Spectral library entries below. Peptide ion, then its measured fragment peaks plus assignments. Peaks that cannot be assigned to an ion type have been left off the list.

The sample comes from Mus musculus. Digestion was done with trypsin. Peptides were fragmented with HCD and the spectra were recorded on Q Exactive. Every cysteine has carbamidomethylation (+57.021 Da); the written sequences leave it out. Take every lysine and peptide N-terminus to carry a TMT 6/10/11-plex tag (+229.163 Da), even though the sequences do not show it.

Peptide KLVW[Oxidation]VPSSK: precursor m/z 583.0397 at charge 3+
peak_mz=230.17 y=956 id=whole tag
peak_mz=294.22 y=182 id=b1++
peak_mz=324.20 y=103 id=y4++
peak_mz=350.76 y=378 id=b2++
peak_mz=376.27 y=419 id=y1
peak_mz=400.29 y=671 id=b3++
peak_mz=463.31 y=174 id=y2
peak_mz=501.33 y=910 id=b4++
peak_mz=550.34 y=269 id=y3
peak_mz=550.86 y=123 id=b5++
peak_mz=587.43 y=111 id=b1
peak_mz=647.39 y=999 id=y4
peak_mz=700.51 y=79 id=b2
peak_mz=746.46 y=90 id=y5
peak_mz=799.58 y=152 id=b3
peak_mz=1001.65 y=145 id=b4
Match confidence: probable, 90%